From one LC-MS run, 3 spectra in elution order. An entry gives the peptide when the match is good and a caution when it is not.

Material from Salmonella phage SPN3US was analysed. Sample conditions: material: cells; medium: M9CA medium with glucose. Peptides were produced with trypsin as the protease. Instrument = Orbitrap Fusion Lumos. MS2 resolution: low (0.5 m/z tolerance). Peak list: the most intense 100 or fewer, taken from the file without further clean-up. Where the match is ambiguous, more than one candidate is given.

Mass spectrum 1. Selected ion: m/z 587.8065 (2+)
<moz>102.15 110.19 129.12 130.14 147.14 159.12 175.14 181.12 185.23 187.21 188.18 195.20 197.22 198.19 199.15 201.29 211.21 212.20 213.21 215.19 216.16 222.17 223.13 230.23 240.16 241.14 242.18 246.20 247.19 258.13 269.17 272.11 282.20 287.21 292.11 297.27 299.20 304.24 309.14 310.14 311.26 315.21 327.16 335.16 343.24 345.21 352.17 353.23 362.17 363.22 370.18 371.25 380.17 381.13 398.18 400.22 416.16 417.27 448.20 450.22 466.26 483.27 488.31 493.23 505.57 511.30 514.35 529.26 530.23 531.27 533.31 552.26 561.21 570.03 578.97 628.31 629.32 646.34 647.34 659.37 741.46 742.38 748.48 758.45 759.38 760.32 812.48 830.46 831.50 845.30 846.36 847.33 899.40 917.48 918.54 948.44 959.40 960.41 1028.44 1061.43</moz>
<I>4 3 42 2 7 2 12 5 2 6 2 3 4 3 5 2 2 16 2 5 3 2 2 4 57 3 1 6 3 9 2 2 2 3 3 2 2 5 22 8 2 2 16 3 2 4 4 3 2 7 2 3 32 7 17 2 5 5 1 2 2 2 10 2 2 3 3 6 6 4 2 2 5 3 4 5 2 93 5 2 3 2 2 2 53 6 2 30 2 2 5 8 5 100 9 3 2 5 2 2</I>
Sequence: [Acetyl]-SQSALGTAIER
Estimated confidence: 90%
Runners-up: none
Identified fragments: 175.14 y1; 304.24 y2; 417.27 y3; 488.31 y4; 646.34 y6; 759.38 y7; 380.17 y7^2; 830.46 y8; 917.48 y9; 258.13 b2; 345.21 b3; 416.16 b4; 529.26 b5; 400.22 y3-NH3; 628.31 y6-H2O; 899.40 y9-H2O; 240.16 b2-H2O; 327.16 b3-H2O; 398.18 b4-H2O; 511.30 b5-H2O; 647.34 y6 M+1; 760.32 y7 M+1; 831.50 y8 M+1; 918.54 y9 M+1

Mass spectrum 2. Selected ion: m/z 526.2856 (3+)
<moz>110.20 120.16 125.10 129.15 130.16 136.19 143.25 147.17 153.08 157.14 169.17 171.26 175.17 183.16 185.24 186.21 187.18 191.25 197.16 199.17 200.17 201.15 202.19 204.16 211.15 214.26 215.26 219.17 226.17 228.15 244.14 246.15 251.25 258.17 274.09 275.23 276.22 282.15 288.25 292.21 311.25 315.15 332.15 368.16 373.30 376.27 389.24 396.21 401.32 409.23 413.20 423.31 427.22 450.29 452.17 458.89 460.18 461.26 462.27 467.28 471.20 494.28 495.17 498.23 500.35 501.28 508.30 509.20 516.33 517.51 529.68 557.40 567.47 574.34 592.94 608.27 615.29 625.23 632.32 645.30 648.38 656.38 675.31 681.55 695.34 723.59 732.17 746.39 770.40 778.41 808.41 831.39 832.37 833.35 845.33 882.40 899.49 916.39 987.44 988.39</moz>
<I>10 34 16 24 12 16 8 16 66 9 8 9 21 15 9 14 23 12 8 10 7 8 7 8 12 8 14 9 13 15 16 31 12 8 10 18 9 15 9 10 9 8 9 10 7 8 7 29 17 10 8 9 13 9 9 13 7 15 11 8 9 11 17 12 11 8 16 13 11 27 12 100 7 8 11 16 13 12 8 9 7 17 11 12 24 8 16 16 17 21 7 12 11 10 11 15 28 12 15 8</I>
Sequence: LNSGFAAAVNK[Carbamidomethyl]ATAGK
Estimated confidence: 70%
Runners-up: none
Identified fragments: 147.17 y1; 204.16 y2; 275.23 y3; 376.27 y4; 632.32 y6; 746.39 y7; 423.31 y8^2; 916.39 y9; 458.89 y9^2; 987.44 y10; 494.28 y10^2; 675.31 y14^2; 228.15 b2; 315.15 b3; 831.39 b9; 120.16 Imm-F; 988.39 y10 M+1

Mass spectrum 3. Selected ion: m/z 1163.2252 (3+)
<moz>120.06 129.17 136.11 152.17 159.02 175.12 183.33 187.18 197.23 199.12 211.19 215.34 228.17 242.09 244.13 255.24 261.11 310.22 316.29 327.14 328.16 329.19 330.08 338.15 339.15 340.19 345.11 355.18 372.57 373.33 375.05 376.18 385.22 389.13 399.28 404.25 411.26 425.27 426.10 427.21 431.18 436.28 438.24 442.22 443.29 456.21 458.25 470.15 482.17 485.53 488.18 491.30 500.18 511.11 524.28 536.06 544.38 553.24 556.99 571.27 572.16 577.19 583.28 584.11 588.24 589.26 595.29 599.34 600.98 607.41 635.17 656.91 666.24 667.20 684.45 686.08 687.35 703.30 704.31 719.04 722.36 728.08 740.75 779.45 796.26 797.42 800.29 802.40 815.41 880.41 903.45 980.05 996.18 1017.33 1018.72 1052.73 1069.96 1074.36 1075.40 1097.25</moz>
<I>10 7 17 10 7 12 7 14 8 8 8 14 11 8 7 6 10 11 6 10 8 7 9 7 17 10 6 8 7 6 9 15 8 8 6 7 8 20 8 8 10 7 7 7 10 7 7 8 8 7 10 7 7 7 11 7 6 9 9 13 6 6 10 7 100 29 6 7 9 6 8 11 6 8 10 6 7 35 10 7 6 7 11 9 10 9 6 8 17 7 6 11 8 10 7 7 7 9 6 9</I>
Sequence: LTLN[Deamidated]GTTLLTTTALM[Oxidation]GYQQDTGTGGGTVDPDDNK with an M+1 precursor
Estimated confidence: 90%
Runners-up: none
Identified fragments: 261.11 y2; 376.18 y3; 491.30 y4; 588.24 y5; 703.30 y6; 802.40 y7; 903.45 y8; 1017.33 y10; 1074.36 y11; 443.29 b4; 500.18 b5; 815.41 b8; 244.13 y2-NH3; 571.27 y5-NH3; 310.22 b3-H2O; 425.27 b4-H2O; 482.17 b5-H2O; 583.28 b6-H2O; 684.45 b7-H2O; 187.18 a2; 136.11 Imm-Y; 426.10 b4-H2O M+1; 572.16 y5-NH3 M+1; 589.26 y5 M+1; 704.31 y6 M+1; 1075.40 y11 M+1